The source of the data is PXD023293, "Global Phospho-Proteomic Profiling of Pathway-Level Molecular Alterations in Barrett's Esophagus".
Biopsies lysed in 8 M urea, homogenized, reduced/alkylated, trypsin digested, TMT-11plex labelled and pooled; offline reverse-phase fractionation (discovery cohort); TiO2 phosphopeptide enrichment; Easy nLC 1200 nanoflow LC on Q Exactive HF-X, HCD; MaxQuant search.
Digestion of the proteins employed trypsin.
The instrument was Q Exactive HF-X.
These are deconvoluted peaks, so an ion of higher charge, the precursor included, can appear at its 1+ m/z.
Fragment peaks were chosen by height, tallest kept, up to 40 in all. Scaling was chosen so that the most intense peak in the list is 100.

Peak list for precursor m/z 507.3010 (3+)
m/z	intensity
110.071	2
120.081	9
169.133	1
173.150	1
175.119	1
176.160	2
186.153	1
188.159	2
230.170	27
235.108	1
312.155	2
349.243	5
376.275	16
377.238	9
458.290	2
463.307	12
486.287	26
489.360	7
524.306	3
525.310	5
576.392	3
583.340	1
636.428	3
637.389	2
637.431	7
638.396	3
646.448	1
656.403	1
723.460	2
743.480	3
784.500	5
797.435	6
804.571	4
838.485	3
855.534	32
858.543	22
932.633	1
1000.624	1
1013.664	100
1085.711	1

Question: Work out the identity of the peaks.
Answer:
y1 376.275
y2 463.307
y3 576.392
y4 723.460
y5 838.485
b3 486.287
b4 583.340
b6 797.435
a3 458.290
int PVD 312.155
immonium F 120.081
cleaved tag 230.170

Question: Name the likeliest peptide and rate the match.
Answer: (+229.16)-AANPVDFLSK(+229.16)
Probability: 99%
Not ruled out: none in contention

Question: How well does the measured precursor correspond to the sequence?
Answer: The calculated m/z comes out at 507.3010, for an error of 0.0 ppm.

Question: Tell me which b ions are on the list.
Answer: b3, b4 and b6.

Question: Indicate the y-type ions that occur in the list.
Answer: y1, y2, y3, y4 and y5.